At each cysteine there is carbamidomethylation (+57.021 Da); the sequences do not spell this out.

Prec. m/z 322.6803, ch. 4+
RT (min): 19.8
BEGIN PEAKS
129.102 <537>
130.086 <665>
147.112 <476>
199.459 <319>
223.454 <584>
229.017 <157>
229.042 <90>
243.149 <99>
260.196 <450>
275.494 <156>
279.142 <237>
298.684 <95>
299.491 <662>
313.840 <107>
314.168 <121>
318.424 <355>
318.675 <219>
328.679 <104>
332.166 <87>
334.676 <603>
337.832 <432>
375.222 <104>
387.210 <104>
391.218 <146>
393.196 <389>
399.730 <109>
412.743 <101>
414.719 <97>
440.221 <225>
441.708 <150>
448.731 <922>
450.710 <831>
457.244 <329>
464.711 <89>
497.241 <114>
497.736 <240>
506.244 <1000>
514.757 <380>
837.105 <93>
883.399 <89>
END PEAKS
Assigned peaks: 506.244 is b8-NH3++, 448.731 is b7-NH3++, 130.086 is y1-NH3, 334.676 is b5-NH3++, 129.102 is y1-H2O, 147.112 is y1, 260.196 is y2, 514.757 is b8++, 318.424 is prec-NH3++++, 457.244 is b7++, 318.675 is prec-NH3++++ isotope, 391.218 is b6-NH3++, 399.730 is b6++, 387.210 is y9+++, 375.222 is y3
Candidates:
- KERRDLDDLK (99%)
Modifications: none | Molecular formula: C53H94N18O19 | Precursor mass error: -1.7 ppm | Share of listed intensity explained: 53% | Backbone bonds with an ion: 5 of 9 | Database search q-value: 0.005 | Source protein: Sodium/potassium-transporting ATPase subunit alpha-3 (ATP1A3, P13637) | Residues: 17-26 | Organism: Homo sapiens | Observed mass: 1286.692 Da

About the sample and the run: Sampled organism(s): Homo sapiens. Sample conditions: material: frontal cortex; clinical group: Alzheimer's disease. Digestion enzyme: Lys-N. The peptide ions were fragmented by HCD; the mass spectrometer was Orbitrap Eclipse.